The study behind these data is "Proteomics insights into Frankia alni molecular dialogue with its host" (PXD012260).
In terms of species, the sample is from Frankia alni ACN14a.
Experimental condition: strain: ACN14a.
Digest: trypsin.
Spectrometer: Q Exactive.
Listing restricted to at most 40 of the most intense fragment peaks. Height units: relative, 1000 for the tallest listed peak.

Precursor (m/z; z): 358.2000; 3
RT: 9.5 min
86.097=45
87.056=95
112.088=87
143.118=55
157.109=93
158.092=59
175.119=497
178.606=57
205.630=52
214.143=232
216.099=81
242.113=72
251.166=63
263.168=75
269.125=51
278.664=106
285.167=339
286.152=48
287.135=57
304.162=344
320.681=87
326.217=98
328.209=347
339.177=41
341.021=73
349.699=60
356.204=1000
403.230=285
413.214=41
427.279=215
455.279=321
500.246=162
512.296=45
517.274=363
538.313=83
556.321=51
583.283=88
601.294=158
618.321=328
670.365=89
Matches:
1. RQAVTNVER 99%
Molecular formula: C43H77N17O15; Calculated mass: 1071.5785 Da; Precursor mass error: -0.3 ppm; Explained intensity: 74%; Bonds covered: 7 of 8; Residues whose order the peaks leave open: R1-Q2
Assignments: 87.056 = immonium N; 112.088 = immonium R-NH3; 157.109 = y1-H2O+; 158.092 = y1-NH3+; 175.119 = y1+; 178.606 = b3++; 216.099 = internal-TN; 278.664 = b5++; 285.167 = b2+; 286.152 = y2-H2O+; 287.135 = y2-NH3+; 304.162 = y2+; 328.209 = a3+; 339.177 = b3-NH3+; 356.204 = b3+; 403.230 = y3+; 500.246 = y4-NH3+; 517.274 = y4+; 538.313 = b5-H2O+; 556.321 = b5+; 601.294 = y5-NH3+; 618.321 = y5+; 670.365 = b6+